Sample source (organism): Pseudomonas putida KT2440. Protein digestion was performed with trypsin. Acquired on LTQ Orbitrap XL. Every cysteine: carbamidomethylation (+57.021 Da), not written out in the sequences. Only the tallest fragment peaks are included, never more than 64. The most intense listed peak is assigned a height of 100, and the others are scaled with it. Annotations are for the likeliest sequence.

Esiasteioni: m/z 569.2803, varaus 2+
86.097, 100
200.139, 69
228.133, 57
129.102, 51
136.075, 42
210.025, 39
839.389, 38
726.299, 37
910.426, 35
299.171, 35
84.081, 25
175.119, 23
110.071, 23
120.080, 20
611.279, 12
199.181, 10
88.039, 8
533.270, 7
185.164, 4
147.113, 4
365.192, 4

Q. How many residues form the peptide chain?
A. Number of residues: 10.

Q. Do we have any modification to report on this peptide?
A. Yes, list deamidation on N5.

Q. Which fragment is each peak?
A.
ion	m/z
immonium L/I	86.097
a2	200.139
b2	228.133
immonium Y	136.075
y7	839.389
y6	726.299
y8	910.426
b3	299.171
y1	175.119
y5	611.279

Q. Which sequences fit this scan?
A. NLALN[Deamidated]GYSER
How sure: 0.99

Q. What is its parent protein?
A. Ribosomal RNA large subunit methyltransferase K/L (rlmL, Q88L39), residues 611 to 620.